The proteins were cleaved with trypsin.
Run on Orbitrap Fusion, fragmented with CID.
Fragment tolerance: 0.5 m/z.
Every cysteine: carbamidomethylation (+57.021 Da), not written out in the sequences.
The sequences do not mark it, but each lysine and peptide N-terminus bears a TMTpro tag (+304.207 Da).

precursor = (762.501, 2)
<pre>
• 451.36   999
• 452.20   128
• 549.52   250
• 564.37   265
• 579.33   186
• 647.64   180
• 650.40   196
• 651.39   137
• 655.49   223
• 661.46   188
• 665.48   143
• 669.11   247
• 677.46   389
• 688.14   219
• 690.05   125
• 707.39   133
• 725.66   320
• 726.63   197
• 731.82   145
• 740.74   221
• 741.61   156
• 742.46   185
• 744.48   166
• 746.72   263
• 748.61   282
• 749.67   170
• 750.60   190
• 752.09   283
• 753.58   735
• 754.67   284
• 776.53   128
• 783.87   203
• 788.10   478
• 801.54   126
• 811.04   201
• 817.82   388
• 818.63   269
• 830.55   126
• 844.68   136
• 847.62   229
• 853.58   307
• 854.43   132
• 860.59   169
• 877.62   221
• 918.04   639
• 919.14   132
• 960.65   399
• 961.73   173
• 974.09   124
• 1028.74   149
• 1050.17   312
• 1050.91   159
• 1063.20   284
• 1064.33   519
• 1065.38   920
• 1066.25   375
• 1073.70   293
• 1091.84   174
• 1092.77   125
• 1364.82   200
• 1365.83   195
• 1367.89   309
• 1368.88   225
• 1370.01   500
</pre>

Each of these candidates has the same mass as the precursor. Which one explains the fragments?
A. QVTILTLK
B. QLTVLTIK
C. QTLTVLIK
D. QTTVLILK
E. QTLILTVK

C. b and y ions matched in the spectrum: 7 for A, 9 for B, 11 for C, 7 for D and 6 for E.

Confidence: near certain
Peaks accounted for: y1 451.36 | precursor-H2O 2+ 753.58 | b6 960.65 | y3 677.46 | b7 1073.70 | b4 748.61 | y2 564.37 | b5 847.62 | y5 877.62 | y7 1091.84 | b6 13C 961.73 | b4 13C 749.67 | y5-NH3 860.59 | y4 776.53 | y1 13C 452.20 | b5-NH3 830.55 | y7 13C 1092.77